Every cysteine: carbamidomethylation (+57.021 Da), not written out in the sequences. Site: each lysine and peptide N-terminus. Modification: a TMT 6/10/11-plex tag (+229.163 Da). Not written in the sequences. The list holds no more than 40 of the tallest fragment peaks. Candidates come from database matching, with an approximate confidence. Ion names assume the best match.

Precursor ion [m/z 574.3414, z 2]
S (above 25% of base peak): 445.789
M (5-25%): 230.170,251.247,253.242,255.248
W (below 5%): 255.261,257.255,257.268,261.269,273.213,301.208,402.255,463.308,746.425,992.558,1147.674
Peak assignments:
- y2, 463.308
- y5, 746.425
- b1, 301.208
- b2, 402.255
- a1, 273.213
- parent, 1147.674
- intact tag, 230.170
Candidate: ATPADSK
Estimated confidence: 0.90
Theoretical neutral mass: 1146.6650 Da
Precursor mass error: +2.8 ppm
Bond coverage: 3 of 6
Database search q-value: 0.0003
Protein's organism: Cyprinodon variegatus

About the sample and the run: Origin (species): Cyprinodon variegatus. Experimental condition: run type: fraction series; material: liver; sex: male; TMT mix: 5 ethinyl estradiol 100 ng/L pools and 5 solvent control (DMSO) pools; time: 7 days exposure. Digestion was done with trypsin. MS/MS acquired on LTQ Orbitrap Elite.